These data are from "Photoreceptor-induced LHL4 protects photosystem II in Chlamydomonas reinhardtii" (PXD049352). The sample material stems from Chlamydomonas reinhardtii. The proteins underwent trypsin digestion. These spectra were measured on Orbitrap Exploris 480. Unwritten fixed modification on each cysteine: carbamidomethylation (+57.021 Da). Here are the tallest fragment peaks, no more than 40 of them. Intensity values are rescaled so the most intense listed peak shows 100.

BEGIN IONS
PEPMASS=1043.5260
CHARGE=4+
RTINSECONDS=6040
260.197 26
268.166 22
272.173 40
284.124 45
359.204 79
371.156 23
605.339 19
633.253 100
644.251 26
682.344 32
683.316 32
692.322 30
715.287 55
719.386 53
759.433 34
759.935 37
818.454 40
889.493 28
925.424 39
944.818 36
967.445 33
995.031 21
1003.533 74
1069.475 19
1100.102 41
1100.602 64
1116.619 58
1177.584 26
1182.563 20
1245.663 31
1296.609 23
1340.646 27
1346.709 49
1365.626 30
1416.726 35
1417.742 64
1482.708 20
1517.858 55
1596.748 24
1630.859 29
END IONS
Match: VNGGPAGEGLDPLYPGESFDPLGLADDPDTFAELKVKEIK (prob. 0.60)
Assigned peaks: y20++ M+1 1100.602 | y13 1517.858 | y20++ 1100.102 | y13++ M+1 759.935 | y13++ 759.433 | b11 967.445 | b14 1340.646 | y2 260.197 | b13 1177.584 | y18++ 995.031